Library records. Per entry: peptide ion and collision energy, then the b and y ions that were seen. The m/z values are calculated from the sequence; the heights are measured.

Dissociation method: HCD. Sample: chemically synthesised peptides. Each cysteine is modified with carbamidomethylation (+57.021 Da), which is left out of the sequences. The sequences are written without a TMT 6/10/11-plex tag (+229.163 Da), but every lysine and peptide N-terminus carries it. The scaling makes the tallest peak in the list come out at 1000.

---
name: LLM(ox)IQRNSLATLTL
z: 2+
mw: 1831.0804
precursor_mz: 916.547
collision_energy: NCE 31
mz: [132.102,233.150,343.254,346.234,447.281,456.338,518.318,557.834,601.350,603.374,657.892,693.410,716.458,743.934,800.476,844.516,851.000,988.579,1000.617,1116.637,1229.721,1314.776,1376.757,1385.814,1486.861,1489.841,1599.945]
i: [20,340,440,40,30,290,20,50,70,90,180,420,50,1000,740,50,740,50,20,70,50,40,40,50,40,60,20]
label: ["y(1)","y(2)","b(1)","y(3)","y(4)","b(2)","y(5)","b(7)++","b(8)++","b(3)","b(9)++","b(10)++","b(4)","b(11)++","b(12)++","b(5)","b(13)++","y(9)","b(6)","y(10)","y(11)","b(9)","y(12)","b(10)","b(11)","y(13)","b(12)"]

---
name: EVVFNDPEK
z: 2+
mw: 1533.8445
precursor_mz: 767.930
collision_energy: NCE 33
mz: [359.213,376.276,458.281,505.318,557.350,602.371,704.418,717.398,818.461,831.441,933.488,978.509,1077.578,1159.583,1176.646]
i: [250,200,250,20,210,1000,70,40,40,40,360,60,40,20,30]
label: ["b(1)","y(1)","b(2)","y(2)","b(3)","y(3)","b(4)","y(4)","b(5)","y(5)","b(6)","y(6)","y(7)","b(8)","y(8)"]

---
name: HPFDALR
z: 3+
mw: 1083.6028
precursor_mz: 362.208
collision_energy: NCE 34
mz: [175.119,184.118,232.645,288.203,359.240,359.698,363.692,367.229,399.211,474.267,621.336,718.388]
i: [300,170,40,60,510,180,110,1000,20,500,400,50]
label: ["y(1)","b(1)++","b(2)++","y(2)","y(3)","y(6)++","b(4)++","b(1)","b(5)++","y(4)","y(5)","y(6)"]

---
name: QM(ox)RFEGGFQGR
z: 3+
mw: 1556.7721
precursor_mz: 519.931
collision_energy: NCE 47
mz: [120.081,175.119,232.140,358.229,360.199,469.242,505.264,507.267,526.263,527.265,564.289,621.310,750.353,897.421]
i: [1000,310,130,320,120,10,30,80,20,110,130,520,200,160]
label: ["imm. F","y(1)","y(2)","b(1)","y(3)","b(5)++","b(2)","y(4)","b(7)++","y(9)++","y(5)","y(6)","y(7)","y(8)"]